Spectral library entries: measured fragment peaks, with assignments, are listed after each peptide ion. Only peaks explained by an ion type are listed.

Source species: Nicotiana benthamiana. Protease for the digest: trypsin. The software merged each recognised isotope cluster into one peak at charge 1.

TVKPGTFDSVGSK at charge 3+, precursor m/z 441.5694
120.081   100% <imm(F)>
129.102   70% <y1-H2O>
130.086   12% <y1-NH3>
147.113   29% <y1>
173.128   69% <a2>
187.108   7% <y4-NH3^2>
201.123   17% <b2>
291.166   23% <y3>
384.224   6% <internal KPGT>
390.235   10% <y4>
477.267   18% <y5>
552.789   6% <y11-H2O^2>
580.282   7% <b12-NH3^2>
584.341   7% <b6>
592.293   38% <y6>
739.362   13% <y7>
897.429   6% <y9>
994.483   34% <y10>
1122.578   36% <y11>
Conf.: 99%